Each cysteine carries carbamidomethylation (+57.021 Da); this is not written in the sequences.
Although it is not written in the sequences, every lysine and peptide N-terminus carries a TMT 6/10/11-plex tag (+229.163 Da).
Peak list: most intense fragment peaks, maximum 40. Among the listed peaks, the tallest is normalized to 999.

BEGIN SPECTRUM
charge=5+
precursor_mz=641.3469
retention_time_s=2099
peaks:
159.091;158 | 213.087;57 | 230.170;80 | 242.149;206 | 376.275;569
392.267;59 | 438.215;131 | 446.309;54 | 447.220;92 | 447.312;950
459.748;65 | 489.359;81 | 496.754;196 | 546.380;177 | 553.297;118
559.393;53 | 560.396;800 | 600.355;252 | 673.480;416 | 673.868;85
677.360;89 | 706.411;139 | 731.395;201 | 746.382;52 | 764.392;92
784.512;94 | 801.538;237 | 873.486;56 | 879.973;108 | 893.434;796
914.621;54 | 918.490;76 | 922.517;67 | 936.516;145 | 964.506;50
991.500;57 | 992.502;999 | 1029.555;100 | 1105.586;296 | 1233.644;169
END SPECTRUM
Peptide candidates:
1. IQEMLQYLRPEQLWINPDCGLK 90%
PTMs: only the fixed ones
Formula: C139[13C]8H234N34[15N]2O39S2
Calculated monoisotopic mass: 3201.7084 Da
Cleavages seen: 10 of 21
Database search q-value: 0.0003
Protein: 5-methyltetrahydropteroyltriglutamate--homocysteine S-methyltransferase (CTHT_0023250, G0S4R4)
Protein positions: 719-740
Taxon: Chaetomium thermophilum
Measured neutral mass: 3201.698 Da
Order not fixed by the main ion series: I1-E3, L5-Q12, I15-N16, P17-D18
Fragment assignments: 376.275 y1; 489.359 y2; 546.380 y3; 706.411 y4; 918.490 y6; 459.748 y6(2+); 600.355 b3; 731.395 b4; 879.973 b12(2+); 936.516 b13(2+); 1029.555 b14(2+); 159.091 immonium W; 230.170 intact tag

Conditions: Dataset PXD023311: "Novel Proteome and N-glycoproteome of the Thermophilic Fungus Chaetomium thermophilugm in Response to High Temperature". Organism: Thermochaetoides thermophila. The sample: strain: CGMCC 3.17990; material: mycelium; medium: CCM medium; time: 3 days growth; temperature: 30, 50 and 55 °C mixed in one TMT set; fraction: 7. Digestion was done with trypsin. Setup: Q Exactive Plus, HCD.